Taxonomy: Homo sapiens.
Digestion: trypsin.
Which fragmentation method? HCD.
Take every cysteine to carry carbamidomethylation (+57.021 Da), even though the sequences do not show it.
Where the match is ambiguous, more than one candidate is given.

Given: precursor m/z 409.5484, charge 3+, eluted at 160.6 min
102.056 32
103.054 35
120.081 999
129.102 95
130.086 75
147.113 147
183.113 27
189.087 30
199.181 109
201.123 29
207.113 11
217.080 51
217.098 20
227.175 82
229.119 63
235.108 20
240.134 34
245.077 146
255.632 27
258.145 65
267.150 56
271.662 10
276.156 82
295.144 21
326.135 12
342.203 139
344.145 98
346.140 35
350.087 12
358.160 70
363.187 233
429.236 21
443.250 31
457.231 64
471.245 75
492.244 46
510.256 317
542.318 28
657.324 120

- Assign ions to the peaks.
  147.11 y1
276.16 y2
363.19 y3
510.26 y4
255.63 y4 2+
657.32 y5
227.18 b2
342.20 b3
471.25 b4
129.10 y1-H2O
130.09 y1-NH3
258.15 y2-H2O
492.24 y4-H2O
199.18 a2
443.25 a4
189.09 int. SE-CO
201.12 int. LD-CO
207.11 int. FS-CO
217.08 int. SE
217.10 int. FS-H2O
229.12 int. LD
235.11 int. FS
245.08 int. DE
267.15 int. FF-CO
295.14 int. FF
326.14 int. DEV-H2O
344.15 int. DEV
358.16 int. LDE
457.23 int. LDEV
102.06 imm(E)
120.08 imm(F)

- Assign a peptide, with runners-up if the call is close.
    LLDEVFFSEK - 99%

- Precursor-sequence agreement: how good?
  That is an error of +0.3 ppm, since the calculated m/z is 409.5483.